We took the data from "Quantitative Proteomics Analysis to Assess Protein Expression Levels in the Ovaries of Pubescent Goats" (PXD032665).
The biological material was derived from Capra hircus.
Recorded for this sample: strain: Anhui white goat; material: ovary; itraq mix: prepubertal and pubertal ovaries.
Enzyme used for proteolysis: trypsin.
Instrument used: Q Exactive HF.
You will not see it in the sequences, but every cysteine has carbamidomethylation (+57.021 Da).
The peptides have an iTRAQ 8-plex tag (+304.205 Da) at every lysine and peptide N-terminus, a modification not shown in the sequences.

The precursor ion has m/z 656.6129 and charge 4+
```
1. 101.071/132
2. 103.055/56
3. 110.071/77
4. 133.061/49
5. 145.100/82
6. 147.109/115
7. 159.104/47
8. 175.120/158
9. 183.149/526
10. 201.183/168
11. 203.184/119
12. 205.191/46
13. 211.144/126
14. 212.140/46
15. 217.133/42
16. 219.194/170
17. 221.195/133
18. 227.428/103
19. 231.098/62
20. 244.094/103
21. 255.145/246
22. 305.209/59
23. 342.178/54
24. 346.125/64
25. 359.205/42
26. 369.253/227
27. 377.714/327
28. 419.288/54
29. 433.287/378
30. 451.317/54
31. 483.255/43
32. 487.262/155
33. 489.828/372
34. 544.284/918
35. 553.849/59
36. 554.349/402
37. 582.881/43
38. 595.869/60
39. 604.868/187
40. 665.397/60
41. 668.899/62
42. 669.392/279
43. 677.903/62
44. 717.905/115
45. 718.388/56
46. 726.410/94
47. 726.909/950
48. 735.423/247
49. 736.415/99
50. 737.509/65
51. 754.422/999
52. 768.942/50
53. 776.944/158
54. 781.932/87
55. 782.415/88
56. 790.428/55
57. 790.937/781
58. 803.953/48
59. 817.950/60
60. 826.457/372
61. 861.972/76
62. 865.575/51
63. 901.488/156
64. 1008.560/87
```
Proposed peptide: KQLETEDQAAFPLGGASPR
Confidence: very strong, 99%
Formula: C101[13C]14H187N31[15N]2O36
Matched intensity: 79%
Cleavages seen: 15 of 18
Observed mass: 2622.422 Da
Fragment matches: 101.071: Q immonium, 175.120: y1, 183.149: internal PL-CO, 211.144: internal PL, 231.098: internal ET, 244.094: internal DQ, 255.145: y2-NH3, 305.209: whole tag, 342.178: y3-NH3, 346.125: internal TED, 359.205: y3, 369.253: b1++, 377.714: y8++, 433.287: b2++, 483.255: internal PLGGAS, 487.262: y5, 489.828: b3++, 544.284: y6, 554.349: b4++, 595.869: b5-H2O++, 604.868: b5++, 669.392: b6++, 717.905: b7-H2O++, 718.388: b7-NH3++, 726.909: b7++, 736.415: y8-H2O, 737.509: b1, 754.422: y8, 781.932: b8-H2O++, 782.415: b8-NH3++, 790.937: b8++, 817.950: b9-NH3++, 826.457: b9++, 861.972: b10++, 865.575: b2, 901.488: y9